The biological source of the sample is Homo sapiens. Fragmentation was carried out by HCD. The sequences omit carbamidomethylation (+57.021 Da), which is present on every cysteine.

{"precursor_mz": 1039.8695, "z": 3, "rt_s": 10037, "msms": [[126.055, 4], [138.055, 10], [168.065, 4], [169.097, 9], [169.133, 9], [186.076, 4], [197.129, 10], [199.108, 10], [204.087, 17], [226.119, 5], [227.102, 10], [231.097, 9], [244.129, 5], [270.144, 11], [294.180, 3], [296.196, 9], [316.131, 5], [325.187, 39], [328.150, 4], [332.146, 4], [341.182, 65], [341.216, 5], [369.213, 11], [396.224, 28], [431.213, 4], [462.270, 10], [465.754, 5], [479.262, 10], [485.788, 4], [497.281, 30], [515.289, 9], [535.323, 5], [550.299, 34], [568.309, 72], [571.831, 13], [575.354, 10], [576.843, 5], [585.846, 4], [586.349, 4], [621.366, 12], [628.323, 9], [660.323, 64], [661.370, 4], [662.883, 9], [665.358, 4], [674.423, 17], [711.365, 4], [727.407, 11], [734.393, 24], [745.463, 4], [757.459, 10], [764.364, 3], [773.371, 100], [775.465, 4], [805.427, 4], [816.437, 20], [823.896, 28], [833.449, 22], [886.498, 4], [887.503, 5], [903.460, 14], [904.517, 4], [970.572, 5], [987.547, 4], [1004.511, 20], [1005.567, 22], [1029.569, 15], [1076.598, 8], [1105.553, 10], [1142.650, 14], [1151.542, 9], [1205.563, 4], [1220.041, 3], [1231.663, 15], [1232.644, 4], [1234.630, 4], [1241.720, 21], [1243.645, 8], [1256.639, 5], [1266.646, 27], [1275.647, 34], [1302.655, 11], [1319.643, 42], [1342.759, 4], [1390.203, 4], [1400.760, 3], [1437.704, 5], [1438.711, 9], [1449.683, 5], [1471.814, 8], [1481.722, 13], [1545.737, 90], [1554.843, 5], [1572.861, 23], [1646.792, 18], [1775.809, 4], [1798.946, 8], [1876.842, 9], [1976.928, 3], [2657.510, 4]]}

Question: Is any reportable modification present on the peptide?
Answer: Yes, the peptide has oxidation on M21.

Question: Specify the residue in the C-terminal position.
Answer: Alanine (A)

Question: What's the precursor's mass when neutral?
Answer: Neutral mass: 3116.587 Da; formula: (m/z − 1.00728) × 3.

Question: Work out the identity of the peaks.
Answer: y3 +PGA (244.129), y4 +P (341.182), y8 (816.437), y9 +S (903.460), y10 +T (1004.511), y11 +M(ox) (1151.542), y13 +PA (1319.643), y13 2+ (660.323), y15 +PE (1545.737), y15 2+ (773.371), y16 +T (1646.792), y16 2+ (823.896), y17 +E (1775.809), y18 +T (1876.842), y25 2+ (1275.647), b3 +TAP (270.144), b4 +V (369.213), b6 +QA (568.309), b7 +P (665.358), b9 +PA (833.449), b11 +PV (1029.569), b12 +I (1142.650), b13 +V (1241.720), b14 +T (1342.759), b15 +E (1471.814), b16 +T (1572.861), b18 +PE (1798.946), y3-H2O (226.119), y12-NH3 (1205.563), y13-CH4SO 2+ (628.323), y15-H2O 2+ (764.364), y25-CH4SO 2+ (1243.645), y25-H2O 2+ (1266.646), y26-NH3 2+ (1302.655), b5-H2O (479.262), b6-H2O (550.299), b16-H2O (1554.843), a4 (341.216), int AP (169.097), int PV-CO (169.133), int PV (197.129), int TP (199.108), int PE (227.102), int TE (231.097), int PAM(ox) (316.131), int PVQ (325.187), int ETP (328.150), int TET (332.146), int APVQ (396.224), int VTET (431.213), int PPAPV (462.270), int PPAPVI (575.354)

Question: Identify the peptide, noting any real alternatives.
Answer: TAPVQAPPAPVIVTETPEPAM(ox)TSGVYRPPGA
Match probability: 99%

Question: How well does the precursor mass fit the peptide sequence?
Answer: Theory gives m/z 1039.8690; the error is then +0.5 ppm.

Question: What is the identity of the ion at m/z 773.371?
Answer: m/z 773.371 = y15 2+; the last 15 residues (PEPAMTSGVYRPPGA), charge 2+.

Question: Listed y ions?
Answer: y3, y4, y8, y9, y10, y11, y13, y15, y16, y17, y18 and y25.

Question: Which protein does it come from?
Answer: Protein CDV3 homolog (CDV3, Q9UKY7), residues 144 to 174.